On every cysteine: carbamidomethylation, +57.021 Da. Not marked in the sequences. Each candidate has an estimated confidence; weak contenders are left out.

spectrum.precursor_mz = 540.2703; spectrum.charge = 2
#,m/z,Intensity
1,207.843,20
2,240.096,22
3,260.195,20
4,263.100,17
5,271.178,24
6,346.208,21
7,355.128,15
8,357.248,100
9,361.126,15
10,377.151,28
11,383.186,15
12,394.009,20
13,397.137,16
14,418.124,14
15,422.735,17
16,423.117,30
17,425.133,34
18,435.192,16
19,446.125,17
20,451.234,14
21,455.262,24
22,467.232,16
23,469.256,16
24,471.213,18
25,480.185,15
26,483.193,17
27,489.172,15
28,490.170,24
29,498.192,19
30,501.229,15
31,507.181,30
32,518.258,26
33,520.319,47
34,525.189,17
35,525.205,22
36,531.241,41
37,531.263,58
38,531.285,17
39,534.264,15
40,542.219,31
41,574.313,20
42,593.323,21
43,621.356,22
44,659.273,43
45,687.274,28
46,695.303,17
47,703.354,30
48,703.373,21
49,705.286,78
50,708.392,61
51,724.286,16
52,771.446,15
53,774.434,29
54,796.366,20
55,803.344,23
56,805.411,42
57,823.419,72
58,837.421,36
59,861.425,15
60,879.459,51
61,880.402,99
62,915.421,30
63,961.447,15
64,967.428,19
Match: QQDSTYPIK
Posterior probability: 99%
Elemental formula: C47H74N12O17; Precursor mass error: -3.2 ppm; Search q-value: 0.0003; Source protein: Dolichyl-diphosphooligosaccharide--protein glycosyltransferase subunit STT3A (STT3A, P46977); Precursor neutral mass: 1078.526 Da
What each peak is: y2 at 260.195; y3 at 357.248; y4 at 520.319; y5 at 621.356; y6 at 708.392; y7 at 823.419; y7-H2O at 805.411; y8-H2O 2+ at 467.232; b2-NH3 at 240.096; b3-NH3 at 355.128; b5-H2O at 542.219; b6-H2O at 705.286; b8-H2O at 915.421; prec-H2O 2+ at 531.263

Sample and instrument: The biological material was derived from Homo sapiens. Sample conditions: strain: FreeStyle 293-F; material: cells; treatment: vehicle (DMSO); time: 10 min. Digestion of the proteins employed trypsin.